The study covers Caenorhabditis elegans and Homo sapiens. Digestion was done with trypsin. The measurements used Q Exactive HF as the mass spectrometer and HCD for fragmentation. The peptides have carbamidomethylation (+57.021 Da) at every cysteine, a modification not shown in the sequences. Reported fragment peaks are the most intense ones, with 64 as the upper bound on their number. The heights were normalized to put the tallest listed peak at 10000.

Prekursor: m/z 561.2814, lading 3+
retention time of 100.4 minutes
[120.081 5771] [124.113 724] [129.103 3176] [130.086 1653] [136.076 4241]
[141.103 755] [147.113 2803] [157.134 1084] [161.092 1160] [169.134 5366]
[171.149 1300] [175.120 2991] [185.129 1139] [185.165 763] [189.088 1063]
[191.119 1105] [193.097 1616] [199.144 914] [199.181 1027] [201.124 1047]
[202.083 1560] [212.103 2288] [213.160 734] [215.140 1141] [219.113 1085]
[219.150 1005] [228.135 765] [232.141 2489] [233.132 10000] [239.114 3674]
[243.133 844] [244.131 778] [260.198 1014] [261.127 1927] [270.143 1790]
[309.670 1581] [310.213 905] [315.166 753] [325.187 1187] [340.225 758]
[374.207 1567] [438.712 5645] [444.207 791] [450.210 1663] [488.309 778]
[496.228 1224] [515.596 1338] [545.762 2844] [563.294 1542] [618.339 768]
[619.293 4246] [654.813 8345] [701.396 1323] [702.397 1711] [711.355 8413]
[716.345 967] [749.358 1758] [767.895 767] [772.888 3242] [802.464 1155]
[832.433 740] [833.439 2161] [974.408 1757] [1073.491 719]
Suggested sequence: M[+15.9949]ILAFVDEETREGR (0.99)
Chemical formula: C71H116N20O25S; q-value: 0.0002; Organism: Caenorhabditis elegans; Order taken from the database: T10-E12
Peak identities: Imm-F = 120.081; LA-CO internal = 157.134; y1 = 175.120; LA internal = 185.129; AF-CO internal = 191.119; AF internal = 219.113; y2 = 232.141; a2 = 233.132; b2 = 261.127; y5 2+ = 309.670; b3-CH4SO = 310.213; b3 = 374.207; y7 2+ = 438.712; y8 2+ = 496.228; y9 2+ = 545.762; y5 = 618.339; y10 2+ = 619.293; y11 2+ = 654.813; y12 2+ = 711.355; y13 2+ = 767.895; y8-NH3 = 974.408; y9-NH3 = 1073.491